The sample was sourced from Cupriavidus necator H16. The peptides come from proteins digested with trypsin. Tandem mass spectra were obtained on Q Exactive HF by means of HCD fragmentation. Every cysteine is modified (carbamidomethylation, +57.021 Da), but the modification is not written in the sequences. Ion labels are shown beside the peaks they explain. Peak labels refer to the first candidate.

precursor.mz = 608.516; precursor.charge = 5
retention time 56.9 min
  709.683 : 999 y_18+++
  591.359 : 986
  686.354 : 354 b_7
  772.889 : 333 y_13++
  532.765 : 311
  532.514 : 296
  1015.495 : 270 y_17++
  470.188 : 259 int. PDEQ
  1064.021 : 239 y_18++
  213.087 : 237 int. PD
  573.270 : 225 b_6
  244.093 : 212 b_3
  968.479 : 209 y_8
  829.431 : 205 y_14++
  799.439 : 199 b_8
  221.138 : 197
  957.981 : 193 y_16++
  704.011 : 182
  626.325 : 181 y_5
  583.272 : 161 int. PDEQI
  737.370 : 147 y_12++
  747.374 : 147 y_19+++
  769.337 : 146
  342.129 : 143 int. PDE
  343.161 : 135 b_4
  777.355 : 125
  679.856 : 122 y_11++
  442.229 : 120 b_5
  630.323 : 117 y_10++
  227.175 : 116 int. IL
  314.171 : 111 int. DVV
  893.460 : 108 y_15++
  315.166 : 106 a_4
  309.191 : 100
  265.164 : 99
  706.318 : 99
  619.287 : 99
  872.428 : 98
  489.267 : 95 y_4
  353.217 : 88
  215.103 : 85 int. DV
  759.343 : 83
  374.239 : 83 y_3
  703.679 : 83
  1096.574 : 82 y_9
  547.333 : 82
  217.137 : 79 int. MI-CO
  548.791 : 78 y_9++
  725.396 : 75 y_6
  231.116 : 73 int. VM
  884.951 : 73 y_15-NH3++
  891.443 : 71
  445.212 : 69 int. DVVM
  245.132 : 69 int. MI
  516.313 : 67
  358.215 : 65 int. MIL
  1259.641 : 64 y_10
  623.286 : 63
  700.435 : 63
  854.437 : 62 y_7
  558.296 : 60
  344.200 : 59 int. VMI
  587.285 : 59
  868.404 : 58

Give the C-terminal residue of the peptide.
Lysine (K)

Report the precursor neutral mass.
3037.544 Da, calculated as (m/z − 1.00728) × 5.

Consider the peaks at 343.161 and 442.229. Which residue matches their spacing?
The gap amounts to 99.068; the matching residue is valine (V) at residue mass 99.068.

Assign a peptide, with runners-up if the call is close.
GADVVMILLPDEQIADVYKNEVHDNIK - 0.99